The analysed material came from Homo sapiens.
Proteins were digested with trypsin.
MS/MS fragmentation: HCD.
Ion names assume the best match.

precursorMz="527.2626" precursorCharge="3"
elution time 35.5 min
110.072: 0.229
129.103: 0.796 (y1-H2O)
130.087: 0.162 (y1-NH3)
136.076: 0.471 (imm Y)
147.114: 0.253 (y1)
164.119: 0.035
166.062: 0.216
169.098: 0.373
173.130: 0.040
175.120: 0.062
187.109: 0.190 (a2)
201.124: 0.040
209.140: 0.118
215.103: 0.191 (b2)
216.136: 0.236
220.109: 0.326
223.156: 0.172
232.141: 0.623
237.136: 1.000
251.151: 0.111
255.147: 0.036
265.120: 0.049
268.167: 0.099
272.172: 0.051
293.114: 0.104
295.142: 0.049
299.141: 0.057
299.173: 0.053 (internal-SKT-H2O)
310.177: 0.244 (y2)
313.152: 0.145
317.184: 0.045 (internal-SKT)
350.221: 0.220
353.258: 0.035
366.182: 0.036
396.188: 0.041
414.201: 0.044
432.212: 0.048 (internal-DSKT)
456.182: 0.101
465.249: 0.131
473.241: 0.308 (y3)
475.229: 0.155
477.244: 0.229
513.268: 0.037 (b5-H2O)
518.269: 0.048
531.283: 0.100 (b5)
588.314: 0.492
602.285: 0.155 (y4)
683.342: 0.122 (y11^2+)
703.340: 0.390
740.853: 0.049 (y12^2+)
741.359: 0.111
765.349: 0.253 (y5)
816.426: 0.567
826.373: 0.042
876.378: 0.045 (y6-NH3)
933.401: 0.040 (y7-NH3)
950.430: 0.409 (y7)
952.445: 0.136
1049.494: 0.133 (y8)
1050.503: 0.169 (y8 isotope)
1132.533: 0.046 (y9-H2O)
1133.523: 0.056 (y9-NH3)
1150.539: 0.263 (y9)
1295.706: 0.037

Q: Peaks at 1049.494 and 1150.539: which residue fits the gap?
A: The observed gap, 101.045, agrees with the residue mass of threonine (T), 101.048.

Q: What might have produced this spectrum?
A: VDSKTVGQYEYYK
Reliability: almost certain, 99%